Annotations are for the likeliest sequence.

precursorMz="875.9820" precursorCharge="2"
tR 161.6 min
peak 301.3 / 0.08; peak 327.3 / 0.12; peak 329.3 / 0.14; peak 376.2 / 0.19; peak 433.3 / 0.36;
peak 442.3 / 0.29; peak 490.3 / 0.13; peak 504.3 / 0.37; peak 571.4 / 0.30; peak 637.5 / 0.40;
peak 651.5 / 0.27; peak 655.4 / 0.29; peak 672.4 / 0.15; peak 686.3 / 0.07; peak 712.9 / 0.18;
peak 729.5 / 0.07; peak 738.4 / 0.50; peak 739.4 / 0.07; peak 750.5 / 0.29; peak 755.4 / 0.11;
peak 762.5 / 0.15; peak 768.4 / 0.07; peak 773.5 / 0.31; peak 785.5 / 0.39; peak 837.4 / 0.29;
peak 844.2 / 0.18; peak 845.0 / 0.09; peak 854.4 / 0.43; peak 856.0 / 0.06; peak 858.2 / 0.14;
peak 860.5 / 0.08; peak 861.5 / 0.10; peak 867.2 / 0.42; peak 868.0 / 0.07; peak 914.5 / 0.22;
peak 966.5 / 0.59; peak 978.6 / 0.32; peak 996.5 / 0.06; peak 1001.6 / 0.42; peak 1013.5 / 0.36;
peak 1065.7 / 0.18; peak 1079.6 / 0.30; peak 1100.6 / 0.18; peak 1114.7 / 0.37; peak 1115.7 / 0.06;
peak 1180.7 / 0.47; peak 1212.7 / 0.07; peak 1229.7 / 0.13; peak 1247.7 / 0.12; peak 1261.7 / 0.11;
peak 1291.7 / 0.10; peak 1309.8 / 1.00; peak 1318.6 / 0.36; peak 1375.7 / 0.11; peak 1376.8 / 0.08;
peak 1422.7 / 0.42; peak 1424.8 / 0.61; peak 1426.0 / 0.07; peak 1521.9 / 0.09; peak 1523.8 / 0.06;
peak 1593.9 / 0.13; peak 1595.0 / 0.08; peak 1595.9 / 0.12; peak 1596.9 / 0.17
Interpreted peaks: 376.2 -> y1 +K(tmt), 433.3 -> y2 +G, 504.3 -> y3 +A, 651.5 -> y4 +F, 738.4 -> y5 +S, 837.4 -> y6 +V, 966.5 -> y7 +E, 1065.7 -> y8 +V, 1212.7 -> y9 +F, 1309.8 -> y10 +P, 655.4 -> y10^2+, 1424.8 -> y11 +D, 712.9 -> y11^2+, 1523.8 -> y12 +V, 762.5 -> y12^2+, 327.3 -> b3 +NLV, 442.3 -> b4 +D, 686.3 -> b6 +PF, 785.5 -> b7 +V, 914.5 -> b8 +E, 1013.5 -> b9 +V, 1100.6 -> b10 +S, 1247.7 -> b11 +F, 1318.6 -> b12 +A, 1375.7 -> b13 +G, 1291.7 -> y10-H2O, 768.4 -> b7-NH3, 996.5 -> b9-NH3, 1229.7 -> b11-H2O, 867.2 -> prec-H2O^2+, 739.4 -> y5 M+1, 1376.8 -> b13 M+1, 1426.0 -> y11 M+1
Leading candidate: NLVDPFVEVSFAGK(tmt) (prob. 0.99)
Mods: a TMT 6/10/11-plex tag on K14
Formula: C79[13C]4H128N17[15N]O23
Monoisotopic mass: 1749.9504 Da
Mass error: -0.6 ppm
Matched intensity: 57%
Bonds covered: 12 of 13
Measured neutral mass: 1749.949 Da
Order not fixed by the main ion series: N1-L2

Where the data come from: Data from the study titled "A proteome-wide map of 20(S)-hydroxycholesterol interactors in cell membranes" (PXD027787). organism=Mus musculus. Conditions of this sample: strain: NIH3T3; material: cell lysate; extract: biotinylated 20(S)-hydroxycholesterol probe pulldown; method: TMT6plex labelling, real-time search. Digestion of the proteins employed trypsin. Fragmentation was carried out by CID. Fragment tolerance: 0.5 m/z.